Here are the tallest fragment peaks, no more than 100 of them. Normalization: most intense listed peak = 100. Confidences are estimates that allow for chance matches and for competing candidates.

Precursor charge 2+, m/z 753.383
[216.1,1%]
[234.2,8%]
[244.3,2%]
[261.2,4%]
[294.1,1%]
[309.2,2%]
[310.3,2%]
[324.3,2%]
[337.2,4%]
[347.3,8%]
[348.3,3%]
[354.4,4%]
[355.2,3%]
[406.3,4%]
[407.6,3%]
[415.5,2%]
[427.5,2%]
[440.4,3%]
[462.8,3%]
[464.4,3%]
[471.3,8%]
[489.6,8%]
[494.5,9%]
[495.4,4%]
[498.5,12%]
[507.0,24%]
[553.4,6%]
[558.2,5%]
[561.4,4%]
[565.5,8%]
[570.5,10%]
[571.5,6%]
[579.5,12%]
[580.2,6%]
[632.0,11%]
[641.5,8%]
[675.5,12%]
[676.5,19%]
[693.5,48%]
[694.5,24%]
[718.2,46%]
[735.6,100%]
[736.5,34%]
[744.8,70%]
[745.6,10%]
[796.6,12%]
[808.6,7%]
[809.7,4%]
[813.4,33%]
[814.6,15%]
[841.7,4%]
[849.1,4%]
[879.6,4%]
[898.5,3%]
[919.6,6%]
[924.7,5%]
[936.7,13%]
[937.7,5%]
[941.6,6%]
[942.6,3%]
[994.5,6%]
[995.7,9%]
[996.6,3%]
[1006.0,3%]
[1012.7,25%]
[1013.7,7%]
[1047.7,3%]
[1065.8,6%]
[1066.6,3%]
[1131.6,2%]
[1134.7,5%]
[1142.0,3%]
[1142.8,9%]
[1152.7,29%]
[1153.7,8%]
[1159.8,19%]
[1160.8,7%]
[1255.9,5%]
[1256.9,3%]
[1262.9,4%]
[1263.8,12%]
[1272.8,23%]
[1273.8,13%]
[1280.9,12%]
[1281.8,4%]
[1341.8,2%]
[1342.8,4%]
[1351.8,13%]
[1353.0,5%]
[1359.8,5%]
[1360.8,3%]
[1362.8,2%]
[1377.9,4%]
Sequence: [+26.0157]-KAQSEQDQAFLSK
Confidence: strong, 90%
Alternative assignments: none
Mods: an acetaldehyde adduct on the N-terminus
Calculated mass: 1504.7522 Da
Bonds covered: 12 of 12
From protein: Uncharacterized protein SAV0968 (SAV0968, Q99VC2)
Organism: Staphylococcus aureus
Fragment ions:
234.2 y2
494.5 y4
565.5 y5
693.5 y6
808.6 y7
936.7 y8
1065.8 y9
1152.7 y10
1280.9 y11
1351.8 y12
354.4 b3
570.5 b5
813.4 b7
941.6 b8
471.3 b8(2+)
1012.7 b9
507.0 b9(2+)
1159.8 b10
1272.8 b11
1359.8 b12
675.5 y6-18
919.6 y8-17
1047.7 y9-18
1134.7 y10-18
1263.8 y11-17
632.0 y11-18(2+)
553.4 b5-17
995.7 b9-17
1142.8 b10-17
1341.8 b12-18
1342.8 b12-17
676.5 y6-17 or y12(2+)
744.8 parent-18(2+)
495.4 y4+i
694.5 y6+i
809.7 y7+i
814.6 b7+i
937.7 y8+i
942.6 b8+i
996.6 b9-17+i
1013.7 b9+i
1066.6 y9+i
1153.7 y10+i
1160.8 b10+i
1273.8 b11+i
1281.8 y11+i
1353.0 y12+i
1360.8 b12+i

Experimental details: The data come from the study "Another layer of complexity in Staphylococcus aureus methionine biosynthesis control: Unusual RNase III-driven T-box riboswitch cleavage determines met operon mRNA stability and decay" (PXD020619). Sample species: Staphylococcus aureus subsp. aureus str. Newman. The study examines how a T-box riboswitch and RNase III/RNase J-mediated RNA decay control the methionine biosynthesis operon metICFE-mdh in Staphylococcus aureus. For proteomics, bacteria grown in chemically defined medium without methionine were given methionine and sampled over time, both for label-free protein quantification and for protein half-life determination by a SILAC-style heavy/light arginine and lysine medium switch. Sample conditions: strain: Newman; material: cells; medium: chemically defined medium without methionine; treatment: methionine addition after methionine deprivation; dose: 10 mM methionine. The digestion used trypsin. The fragment scans are low resolution (about ±0.5 m/z).